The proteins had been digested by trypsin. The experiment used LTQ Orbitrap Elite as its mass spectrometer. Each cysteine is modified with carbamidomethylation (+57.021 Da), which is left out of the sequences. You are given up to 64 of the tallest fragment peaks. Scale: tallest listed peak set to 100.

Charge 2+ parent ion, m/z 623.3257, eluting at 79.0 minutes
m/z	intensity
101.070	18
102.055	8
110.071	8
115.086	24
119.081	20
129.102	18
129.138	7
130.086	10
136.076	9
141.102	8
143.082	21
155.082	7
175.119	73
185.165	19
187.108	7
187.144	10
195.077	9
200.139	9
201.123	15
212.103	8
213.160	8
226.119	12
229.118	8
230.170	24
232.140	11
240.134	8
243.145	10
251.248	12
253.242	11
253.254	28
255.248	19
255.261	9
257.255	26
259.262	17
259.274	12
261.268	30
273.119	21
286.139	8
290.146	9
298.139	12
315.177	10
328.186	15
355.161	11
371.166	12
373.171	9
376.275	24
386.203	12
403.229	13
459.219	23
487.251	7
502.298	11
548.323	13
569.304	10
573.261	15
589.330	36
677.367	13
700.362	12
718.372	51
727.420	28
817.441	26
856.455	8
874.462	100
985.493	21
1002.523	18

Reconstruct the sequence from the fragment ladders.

Precursor at m/z 623.3257 and 2+, hence neutral mass 1244.637 Da.

For the y series, read from the C-terminus and start from water plus a proton (19.018):
y1 175.119: +156.101 = R
y2 290.146: +115.027 = D
y3 403.229: +113.083 = L/I
y4 502.298: +99.069 = V
y5 589.330: +87.032 = S
y6 718.372: +129.042 = E
y7 817.441: +99.069 = V
y8 874.462: +57.021 = G
y9 1002.523: +128.061 = Q
MH+ exceeds the last y ion by 243.12, corresponding to tentatively D + K, or R + S, order unknown

From these steps alone: <gap 243.12>QGVESVLDR. L is written for L/I.

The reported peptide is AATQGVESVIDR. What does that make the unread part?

243.12: AAT, 243.122 by calculation
Its calculated mass is 1244.636 Da, and the precursor gives 1244.637.

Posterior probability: 0.99
Annotated peaks: imm(Q) = 101.070, imm(E) = 102.055, a2 = 115.086, b2 = 143.082, y1 = 175.119, internal-VI-CO = 185.165, internal-SV = 187.108, internal-VE-CO = 201.123, internal-VI = 213.160, b3-H2O = 226.119, internal-VE = 229.118, y2-NH3 = 273.119, internal-GVE = 286.139, y2 = 290.146, internal-VID = 328.186, b4-NH3 = 355.161, internal-GVES = 373.171, y3-NH3 = 386.203, y3 = 403.229, y4 = 502.298, y5 = 589.330, y6-H2O = 700.362, y6 = 718.372, y7 = 817.441, y8-H2O = 856.455, y8 = 874.462, y9-NH3 = 985.493, y9 = 1002.523